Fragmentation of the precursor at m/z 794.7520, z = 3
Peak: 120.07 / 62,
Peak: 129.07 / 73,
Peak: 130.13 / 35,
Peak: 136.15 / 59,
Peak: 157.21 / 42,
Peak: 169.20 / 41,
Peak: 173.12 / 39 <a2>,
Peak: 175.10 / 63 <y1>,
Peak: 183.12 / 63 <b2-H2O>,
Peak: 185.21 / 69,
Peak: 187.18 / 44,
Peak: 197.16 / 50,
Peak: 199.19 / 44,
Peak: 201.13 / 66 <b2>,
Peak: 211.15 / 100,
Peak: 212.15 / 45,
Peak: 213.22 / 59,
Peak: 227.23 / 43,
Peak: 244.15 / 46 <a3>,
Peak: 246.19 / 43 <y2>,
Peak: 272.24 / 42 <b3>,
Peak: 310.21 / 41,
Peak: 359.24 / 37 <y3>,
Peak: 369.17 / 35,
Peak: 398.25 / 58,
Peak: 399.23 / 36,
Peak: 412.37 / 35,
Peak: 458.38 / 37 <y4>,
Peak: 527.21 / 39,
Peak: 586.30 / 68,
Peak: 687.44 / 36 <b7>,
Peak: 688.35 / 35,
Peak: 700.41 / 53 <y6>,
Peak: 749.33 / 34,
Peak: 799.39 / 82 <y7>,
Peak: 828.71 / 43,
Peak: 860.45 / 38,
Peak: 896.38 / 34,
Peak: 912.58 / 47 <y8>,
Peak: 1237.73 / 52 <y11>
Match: EAAC[+57.0215]VGVTAGASAPDILVQNVIAR
P(correct): 90%
Alternative assignments: -
PTMs: carbamidomethylation on C4
Chemical formula: C101H172N30O34S
Theoretical neutral mass: 2381.2373 Da
Matched intensity: 36%
Cleavages seen: 11 of 23
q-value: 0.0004
Precursor neutral mass: 2381.234 Da

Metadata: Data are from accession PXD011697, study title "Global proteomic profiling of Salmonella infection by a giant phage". The biological source of the sample is Salmonella phage SPN3US. Conditions of this sample: material: cells; medium: M9CA medium with glucose. Protein cleavage by trypsin. Instrument = Orbitrap Fusion Lumos. Expect fragment mass errors of up to 0.5 m/z.